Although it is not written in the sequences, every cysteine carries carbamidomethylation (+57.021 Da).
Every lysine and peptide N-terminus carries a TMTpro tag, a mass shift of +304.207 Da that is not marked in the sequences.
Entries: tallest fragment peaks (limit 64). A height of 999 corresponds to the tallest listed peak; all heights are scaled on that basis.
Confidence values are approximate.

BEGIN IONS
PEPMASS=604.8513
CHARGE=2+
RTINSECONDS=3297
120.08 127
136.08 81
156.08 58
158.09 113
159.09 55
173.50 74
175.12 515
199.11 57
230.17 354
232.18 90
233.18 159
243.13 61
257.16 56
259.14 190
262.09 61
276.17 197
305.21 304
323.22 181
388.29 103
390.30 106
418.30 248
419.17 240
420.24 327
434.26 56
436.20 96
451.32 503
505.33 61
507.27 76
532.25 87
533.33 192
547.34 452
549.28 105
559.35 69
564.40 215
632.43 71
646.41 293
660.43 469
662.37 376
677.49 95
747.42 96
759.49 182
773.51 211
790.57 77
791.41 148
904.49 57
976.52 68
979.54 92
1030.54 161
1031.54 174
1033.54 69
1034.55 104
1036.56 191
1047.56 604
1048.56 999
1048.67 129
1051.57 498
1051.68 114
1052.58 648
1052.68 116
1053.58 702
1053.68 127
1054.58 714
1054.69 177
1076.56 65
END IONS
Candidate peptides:
1. LELICTR - 0.80
2. IEIICTR - 0.10
3. IEILCTR - 0.10
Fragment ions (first sequence): 158.09 (y1-NH3); 175.12 (y1); 259.14 (y2-NH3); 276.17 (y2); 305.21 (whole tag); 390.30 (a1); 418.30 (b1); 419.17 (y3-NH3); 436.20 (y3); 532.25 (y4-NH3); 547.34 (b2); 549.28 (y4); 632.43 (a3); 660.43 (b3); 662.37 (y5); 773.51 (b4); 791.41 (y6)

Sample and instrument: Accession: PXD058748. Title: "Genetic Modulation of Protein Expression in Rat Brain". Derived from Rattus norvegicus. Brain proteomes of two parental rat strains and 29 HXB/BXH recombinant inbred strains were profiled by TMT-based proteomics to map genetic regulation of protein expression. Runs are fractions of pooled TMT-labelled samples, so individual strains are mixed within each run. Recorded for this sample: material: whole brain. Protein cleavage by trypsin. Spectra were acquired by HCD fragmentation; the instrument was Orbitrap Fusion.